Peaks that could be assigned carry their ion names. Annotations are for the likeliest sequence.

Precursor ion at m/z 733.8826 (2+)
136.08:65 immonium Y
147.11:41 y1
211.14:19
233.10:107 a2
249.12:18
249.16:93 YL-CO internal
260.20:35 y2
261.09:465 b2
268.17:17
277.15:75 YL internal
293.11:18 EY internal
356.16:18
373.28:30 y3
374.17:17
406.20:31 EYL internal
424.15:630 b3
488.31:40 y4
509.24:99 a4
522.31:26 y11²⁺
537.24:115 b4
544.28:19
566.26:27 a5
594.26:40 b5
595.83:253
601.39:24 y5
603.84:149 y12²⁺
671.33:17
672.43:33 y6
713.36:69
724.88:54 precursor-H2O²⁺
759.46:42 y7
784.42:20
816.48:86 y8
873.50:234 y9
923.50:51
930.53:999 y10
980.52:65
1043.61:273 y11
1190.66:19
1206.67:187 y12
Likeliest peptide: MEYLGGGSALDLLK, probability 99%
Elemental formula: C65H107N15O21S | Error: +1.3 ppm | Matched intensity: 87% | Bonds covered: 12 of 13 | Measured neutral mass: 1465.751 Da

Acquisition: Sample details: run type: standard. MS/MS fragmentation: HCD. Material: synthetic peptides.